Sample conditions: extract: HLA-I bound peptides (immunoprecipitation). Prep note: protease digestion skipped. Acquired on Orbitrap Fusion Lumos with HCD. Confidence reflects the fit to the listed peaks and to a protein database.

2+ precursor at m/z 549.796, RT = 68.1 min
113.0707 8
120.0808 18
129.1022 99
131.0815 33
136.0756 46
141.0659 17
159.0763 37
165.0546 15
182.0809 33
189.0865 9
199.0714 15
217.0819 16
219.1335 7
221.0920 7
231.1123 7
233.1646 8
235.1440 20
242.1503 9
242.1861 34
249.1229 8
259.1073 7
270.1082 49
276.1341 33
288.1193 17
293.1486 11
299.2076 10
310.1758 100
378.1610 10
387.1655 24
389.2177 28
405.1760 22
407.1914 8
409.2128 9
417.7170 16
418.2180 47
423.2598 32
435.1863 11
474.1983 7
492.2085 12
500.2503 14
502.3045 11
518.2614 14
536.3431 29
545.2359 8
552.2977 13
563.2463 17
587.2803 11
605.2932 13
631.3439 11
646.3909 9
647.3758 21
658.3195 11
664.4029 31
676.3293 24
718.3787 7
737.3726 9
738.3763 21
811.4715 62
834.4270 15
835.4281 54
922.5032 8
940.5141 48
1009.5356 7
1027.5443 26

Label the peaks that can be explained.
y1 +Y (182.0809); y2 +K (310.1758); y3 +L (423.2598); y4 +I (536.3431); y5 +Q (664.4029); y6 +F (811.4715); y7 +E (940.5141); y8 +S (1027.5443); b2 +AS (159.0763); b3 +E (288.1193); b4 +F (435.1863); b5 +Q (563.2463); b6 +I (676.3293); y2-NH3 (293.1486); y5-NH3 (647.3758); y7-H2O (922.5032); y8-H2O (1009.5356); b2-H2O (141.0659); b3-H2O (270.1082); b5-H2O (545.2359); b6-H2O (658.3195); a2 (131.0815); a4 (407.1914); int. SE-CO (189.0865); int. SE-H2O (199.0714); int. SE (217.0819); int. QI (242.1503); int. LK (242.1861); int. FQ (276.1341); int. EFQ-H2O (387.1655); int. FQI (389.2177); int. EFQ (405.1760); int. SEFQ (492.2085); int. FQIL (502.3045); int. EFQI (518.2614); immonium F (120.0808); immonium Y (136.0756)

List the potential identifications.
1. ASEFQILKY	high, 99%

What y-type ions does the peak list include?
y1, y2, y3, y4, y5, y6, y7 and y8.